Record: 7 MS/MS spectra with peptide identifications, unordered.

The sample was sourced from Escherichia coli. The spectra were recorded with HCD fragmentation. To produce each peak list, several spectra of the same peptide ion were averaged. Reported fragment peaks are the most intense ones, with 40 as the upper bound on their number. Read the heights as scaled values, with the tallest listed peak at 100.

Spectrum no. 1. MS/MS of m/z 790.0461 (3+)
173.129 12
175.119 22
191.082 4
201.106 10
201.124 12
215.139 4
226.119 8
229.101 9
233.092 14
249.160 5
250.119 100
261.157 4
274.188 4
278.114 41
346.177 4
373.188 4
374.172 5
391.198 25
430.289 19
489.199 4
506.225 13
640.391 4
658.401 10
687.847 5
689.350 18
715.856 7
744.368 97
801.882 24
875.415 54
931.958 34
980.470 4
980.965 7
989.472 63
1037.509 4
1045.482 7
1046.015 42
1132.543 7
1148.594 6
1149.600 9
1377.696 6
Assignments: 175.119 y1, 274.188 y2, 430.289 y3, 658.401 y5, 715.856 y12²⁺, 744.368 y13²⁺, 801.882 y14²⁺, 875.415 y15²⁺, 931.958 y16²⁺, 989.472 y17²⁺, 1046.015 y18²⁺, 278.114 b2, 391.198 b3, 506.225 b4, 640.391 y5-H2O, 1045.482 y8-NH3, 980.470 y17-H2O²⁺, 980.965 y17-NH3²⁺, 1037.509 y18-NH3²⁺, 373.188 b3-H2O, 374.172 b3-NH3, 489.199 b4-NH3, 250.119 a2, 215.139 int TL, 261.157 int IF
Proposed sequence: NYIDIFDGGPTLEC[+57.0215]DIDRVR [0.99]
Calculated mass: 2367.1165 Da; Organism: Escherichia coli; Residues whose order the peaks leave open: N1-Y2, G9-D15, I16-D17

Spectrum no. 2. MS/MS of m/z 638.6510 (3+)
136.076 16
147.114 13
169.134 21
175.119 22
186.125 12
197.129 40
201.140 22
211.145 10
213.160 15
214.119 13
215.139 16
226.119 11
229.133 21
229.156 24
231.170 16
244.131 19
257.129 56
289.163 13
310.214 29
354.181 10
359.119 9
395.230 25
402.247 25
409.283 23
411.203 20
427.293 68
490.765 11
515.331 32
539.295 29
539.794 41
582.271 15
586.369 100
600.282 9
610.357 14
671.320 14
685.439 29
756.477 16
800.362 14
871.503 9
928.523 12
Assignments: 175.119 y1, 289.163 y2, 402.247 y3, 515.331 y4, 586.369 y5, 685.439 y6, 756.477 y7, 871.503 y8, 928.523 y9, 600.282 b6, 671.320 b7, 800.362 b8, 582.271 b6-H2O, 359.119 int GEGD
Proposed sequence: NPMGTVAEGEGDAVAILNR [0.99]
Calculated mass: 1912.9313 Da; Residues whose order the peaks leave open: N1-V6, G9-E10

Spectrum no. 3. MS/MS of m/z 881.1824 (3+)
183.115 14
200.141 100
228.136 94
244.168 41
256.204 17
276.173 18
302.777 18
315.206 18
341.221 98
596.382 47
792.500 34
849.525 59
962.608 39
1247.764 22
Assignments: 244.168 y2, 315.206 y3, 596.382 y6, 792.500 y8, 849.525 y9, 962.608 y10, 1247.764 y12, 228.136 b2, 341.221 b3, 200.141 a2
Proposed sequence: NLILSSPLADEKLWVLGPVPALAPK [0.90]
Calculated mass: 2640.5255 Da; Organism: Escherichia coli; Residues whose order the peaks leave open: N1-L2, L4-L13, W14-V15, P18-V19, P20-L22, P24-K25

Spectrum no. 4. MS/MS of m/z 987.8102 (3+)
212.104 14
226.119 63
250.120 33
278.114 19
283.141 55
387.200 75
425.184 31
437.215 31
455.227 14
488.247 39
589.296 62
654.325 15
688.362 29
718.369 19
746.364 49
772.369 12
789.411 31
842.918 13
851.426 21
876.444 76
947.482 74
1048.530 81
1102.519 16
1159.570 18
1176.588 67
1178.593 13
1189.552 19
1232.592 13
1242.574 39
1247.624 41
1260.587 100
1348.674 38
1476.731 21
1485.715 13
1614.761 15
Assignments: 387.200 y3, 488.247 y4, 589.296 y5, 688.362 y6, 789.411 y7, 876.444 y8, 947.482 y9, 1048.530 y10, 1176.588 y11, 1247.624 y12, 1348.674 y13, 1476.731 y15, 851.426 y17²⁺, 278.114 b2, 425.184 b3, 746.364 b6, 1102.519 b9, 1189.552 b10, 1260.587 b11, 1159.570 y11-NH3, 842.918 y17-NH3²⁺, 1242.574 b11-H2O, 250.120 a2, 718.369 a6, 1232.592 a11, 226.119 int PQ, 283.141 int PQG, 455.227 int PQGAT
Proposed sequence: NYFLAHPMQSAPQGATAQTASTVTTPDR [0.99]
Calculated mass: 2960.4087 Da; Organism: Escherichia coli; Residues whose order the peaks leave open: N1-Y2, L4-H6, P7-Q9, P12-Q13, G14-A15, P26-R28

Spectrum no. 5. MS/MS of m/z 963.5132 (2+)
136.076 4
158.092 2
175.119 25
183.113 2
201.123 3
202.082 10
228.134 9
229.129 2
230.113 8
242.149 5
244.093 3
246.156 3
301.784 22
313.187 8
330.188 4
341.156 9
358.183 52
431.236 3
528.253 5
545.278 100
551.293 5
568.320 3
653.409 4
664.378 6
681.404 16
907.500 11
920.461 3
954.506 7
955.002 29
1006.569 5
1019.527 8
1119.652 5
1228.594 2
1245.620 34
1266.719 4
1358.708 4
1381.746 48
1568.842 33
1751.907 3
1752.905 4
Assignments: 175.119 y1, 246.156 y2, 431.236 y4, 545.278 y5, 920.461 y8, 1019.527 y9, 1245.620 y11, 1358.708 y12, 1568.842 y14, 202.082 b2, 358.183 b3, 568.320 b5, 681.404 b6, 907.500 b8, 1006.569 b9, 1119.652 b10, 1266.719 b11, 1381.746 b12, 1751.907 b16, 158.092 y1-NH3, 229.129 y2-NH3, 528.253 y5-NH3, 1228.594 y11-NH3, 341.156 b3-NH3, 551.293 b5-NH3, 664.378 b6-NH3, 330.188 a3, 653.409 a6, 954.506 precursor-H2O²⁺, 955.002 precursor-NH3²⁺, 1752.905 b16 13C
Proposed sequence: NSRPLLPEVLFDNGQAR [0.99]
Calculated mass: 1925.0119 Da; Organism: Escherichia coli; Residues whose order the peaks leave open: N1-S2, P4-L5, P7-E8, G14-Q15

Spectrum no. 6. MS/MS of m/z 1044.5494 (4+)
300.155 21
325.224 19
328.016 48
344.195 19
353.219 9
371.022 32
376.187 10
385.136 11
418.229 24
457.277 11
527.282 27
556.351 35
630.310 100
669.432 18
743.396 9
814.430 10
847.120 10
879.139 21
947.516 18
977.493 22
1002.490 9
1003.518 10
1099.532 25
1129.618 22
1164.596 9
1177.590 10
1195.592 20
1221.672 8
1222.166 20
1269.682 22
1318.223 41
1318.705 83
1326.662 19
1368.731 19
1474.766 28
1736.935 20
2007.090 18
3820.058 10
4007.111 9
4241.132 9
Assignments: 418.229 y4, 630.310 y6, 743.396 y7, 814.430 y8, 977.493 y9, 1177.590 y11, 1474.766 y14, 1269.682 y24²⁺, 1318.223 y25²⁺, 879.139 y25³⁺, 1368.731 y26²⁺, 527.282 b5, 1099.532 b10, 1326.662 b12, 1195.592 b11-NH3, 300.155 int GIE, 385.136 int PDGD, 1318.705 y25²⁺ 13C
Proposed sequence: NLGIELTDDQLNITPPPDVNGLKKDPSLSLYAIPDGDVK [0.90]
Calculated mass: 4174.1685 Da; Organism: Escherichia coli; Residues whose order the peaks leave open: N1-E5, L6-Q10, L11-N12, P16-D25, P26-L28, S29-L30, P34-D35, G36-K39

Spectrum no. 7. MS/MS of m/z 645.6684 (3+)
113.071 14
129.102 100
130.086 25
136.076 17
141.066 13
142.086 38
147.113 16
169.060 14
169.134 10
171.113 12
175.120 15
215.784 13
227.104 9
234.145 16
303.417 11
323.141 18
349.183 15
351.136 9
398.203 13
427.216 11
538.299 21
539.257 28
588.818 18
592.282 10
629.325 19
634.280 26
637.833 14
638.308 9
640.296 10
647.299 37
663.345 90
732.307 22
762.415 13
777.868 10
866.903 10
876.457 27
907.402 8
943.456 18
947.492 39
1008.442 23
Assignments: 147.113 y1, 663.345 y7, 762.415 y8, 876.457 y9, 947.492 y10, 538.299 y11²⁺, 588.818 y12²⁺, 129.102 y1-H2O, 130.086 y1-NH3
Proposed sequence: MVWRADTKANVPGGASFK [0.90]
Calculated mass: 1933.9833 Da; Residues whose order the peaks leave open: M1-D6, P12-F17